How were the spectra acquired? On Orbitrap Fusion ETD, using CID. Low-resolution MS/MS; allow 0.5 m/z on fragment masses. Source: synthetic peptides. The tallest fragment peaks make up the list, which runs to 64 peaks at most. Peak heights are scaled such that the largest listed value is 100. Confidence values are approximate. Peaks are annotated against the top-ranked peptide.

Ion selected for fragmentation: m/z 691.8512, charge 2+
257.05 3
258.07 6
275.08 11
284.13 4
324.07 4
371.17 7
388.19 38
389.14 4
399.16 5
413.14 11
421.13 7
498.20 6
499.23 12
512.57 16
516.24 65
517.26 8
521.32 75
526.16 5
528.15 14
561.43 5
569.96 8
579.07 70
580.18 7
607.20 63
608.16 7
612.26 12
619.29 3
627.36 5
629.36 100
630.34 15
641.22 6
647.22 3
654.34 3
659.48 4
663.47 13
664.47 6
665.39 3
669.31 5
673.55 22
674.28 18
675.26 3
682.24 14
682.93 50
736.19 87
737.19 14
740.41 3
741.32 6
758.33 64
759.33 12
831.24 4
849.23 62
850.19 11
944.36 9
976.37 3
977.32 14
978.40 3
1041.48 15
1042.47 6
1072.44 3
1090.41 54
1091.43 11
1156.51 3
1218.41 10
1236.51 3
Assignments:
275.08 y2
388.19 y3
516.24 y4
629.36 y5
758.33 y6
944.36 y7
1041.48 y8
521.32 y8^2+
1156.51 y9
579.07 y9^2+
627.36 y10^2+
257.05 y2-18
258.07 y2-17
371.17 y3-17
498.20 y4-18
499.23 y4-17
612.26 y5-17
740.41 y6-18
741.32 y6-17
324.07 b3-18
421.13 b4-18
607.20 b5-18
736.19 b6-18
849.23 b7-18
977.32 b8-18
1090.41 b9-18
1218.41 b10-18
682.93 precursor-18^2+
389.14 y3 13C
517.26 y4 13C
630.34 y5 13C
737.19 b6-18 13C
759.33 y6 13C
850.19 b7-18 13C
1042.47 y8 13C
Best hit: EPDPWELQLQK
Conf.: 0.99
Lower-ranked matches: none close
Modified residues: none
Error: +0.0 ppm
Explained intensity: 81%
Backbone bonds with an ion: 9 of 10
Neutral mass: 1381.688 Da
Residues whose order the peaks leave open: Q10-K11